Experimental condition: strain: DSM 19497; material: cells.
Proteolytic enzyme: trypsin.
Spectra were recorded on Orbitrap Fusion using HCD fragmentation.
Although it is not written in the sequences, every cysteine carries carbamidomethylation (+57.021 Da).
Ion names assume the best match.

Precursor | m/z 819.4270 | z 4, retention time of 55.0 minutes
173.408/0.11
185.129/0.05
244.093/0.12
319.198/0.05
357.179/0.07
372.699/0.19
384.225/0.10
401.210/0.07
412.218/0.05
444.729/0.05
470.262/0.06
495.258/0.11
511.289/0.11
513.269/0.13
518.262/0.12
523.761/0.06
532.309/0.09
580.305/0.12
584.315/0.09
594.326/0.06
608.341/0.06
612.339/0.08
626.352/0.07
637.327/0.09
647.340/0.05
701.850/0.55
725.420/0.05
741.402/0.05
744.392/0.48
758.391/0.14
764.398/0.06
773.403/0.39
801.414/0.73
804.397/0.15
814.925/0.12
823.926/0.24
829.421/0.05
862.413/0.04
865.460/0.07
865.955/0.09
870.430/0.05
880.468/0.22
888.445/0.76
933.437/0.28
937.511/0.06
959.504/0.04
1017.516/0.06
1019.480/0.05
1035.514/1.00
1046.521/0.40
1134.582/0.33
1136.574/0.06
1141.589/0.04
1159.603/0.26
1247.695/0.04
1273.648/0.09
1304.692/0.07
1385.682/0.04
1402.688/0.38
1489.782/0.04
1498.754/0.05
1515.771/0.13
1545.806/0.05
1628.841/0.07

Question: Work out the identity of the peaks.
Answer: 319.198 (y3), 532.309 (y6), 647.340 (y7), 744.392 (y8), 372.699 (y8^2), 801.414 (y9), 401.210 (y9^2), 888.445 (y10), 444.729 (y10^2), 1035.514 (y11), 518.262 (y11^2), 1134.582 (y12), 1304.692 (y14), 1545.806 (y17), 773.403 (y17^2), 823.926 (y18^2), 880.468 (y19^2), 185.129 (b2), 384.225 (b4), 513.269 (b5), 804.397 (b8), 933.437 (b9), 1046.521 (b10), 1159.603 (b11), 1273.648 (b12), 1402.688 (b13), 1515.771 (b14), 870.430 (y10-H2O), 764.398 (y17-H2O^2), 495.258 (b5-H2O), 1141.589 (b11-H2O), 1498.754 (b14-NH3), 814.925 (prec-H2O^4), 244.093 (internal NE), 357.179 (internal LNE), 470.262 (internal ELLN)

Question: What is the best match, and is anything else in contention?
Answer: IAAQEAGYELLNELLTGPSGLVFSGPDAAATAK [0.99]

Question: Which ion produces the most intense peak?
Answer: The identity of the m/z 1035.514 peak is y11: the last 11 residues (FSGPDAAATAK), charge 1+.

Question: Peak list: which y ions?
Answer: y3, y6, y7, y8, y9, y10, y11, y12, y14, y17, y18 and y19.

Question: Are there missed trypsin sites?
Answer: Missed sites: 0.